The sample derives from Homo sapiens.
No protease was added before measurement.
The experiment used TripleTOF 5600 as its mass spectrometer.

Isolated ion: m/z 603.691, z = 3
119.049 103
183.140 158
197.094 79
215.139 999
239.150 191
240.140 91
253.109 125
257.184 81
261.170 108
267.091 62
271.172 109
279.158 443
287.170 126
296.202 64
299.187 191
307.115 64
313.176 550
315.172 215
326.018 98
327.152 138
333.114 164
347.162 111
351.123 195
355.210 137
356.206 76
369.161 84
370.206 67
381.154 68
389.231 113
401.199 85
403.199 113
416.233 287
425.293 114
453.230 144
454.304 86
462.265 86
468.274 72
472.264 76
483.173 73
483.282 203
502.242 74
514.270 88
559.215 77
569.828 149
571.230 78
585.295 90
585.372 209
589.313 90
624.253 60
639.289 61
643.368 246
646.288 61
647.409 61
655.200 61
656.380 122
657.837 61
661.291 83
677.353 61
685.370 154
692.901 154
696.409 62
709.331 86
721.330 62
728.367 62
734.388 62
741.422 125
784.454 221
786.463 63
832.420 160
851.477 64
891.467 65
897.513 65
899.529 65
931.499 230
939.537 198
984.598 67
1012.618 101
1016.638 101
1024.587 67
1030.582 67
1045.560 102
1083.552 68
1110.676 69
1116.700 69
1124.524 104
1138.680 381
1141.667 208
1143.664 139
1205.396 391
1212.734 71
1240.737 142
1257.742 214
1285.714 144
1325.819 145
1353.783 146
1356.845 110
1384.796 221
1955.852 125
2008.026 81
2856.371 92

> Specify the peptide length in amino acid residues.
Peptide length = 16 residues.

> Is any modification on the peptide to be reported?
Modifications to report: none.

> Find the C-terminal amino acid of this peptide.
Valine, V.

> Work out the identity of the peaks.
215.139  y2+ +PV
784.454  y14++
454.304  b4+
696.409  b6+ +EI
939.537  b8+ +SR
1138.680  b10+ +AQ
569.828  b10++
1285.714  b11+ +F
643.368  b11++
1384.796  b12+ +V
692.901  b12++
741.422  b13++ +P
1257.742  a11+
315.172  int SRA
356.206  int RAQ

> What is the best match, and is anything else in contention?
LQLVEISRAQFVPLPV
Match confidence: 99%
Other possibilities: none

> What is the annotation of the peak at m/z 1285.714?
The m/z 1285.714 peak is b11+, meaning the first 11 residues (LQLVEISRAQF), charge 1+.

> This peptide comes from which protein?
Alpha-2-HS-glycoprotein (AHSG, P12763, Bos taurus), residues 180 to 195.

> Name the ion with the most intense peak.
At m/z 215.139 the ion is y2+, which denotes the last 2 residues (PV), charge 1+.

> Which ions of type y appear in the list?
y2 and y14.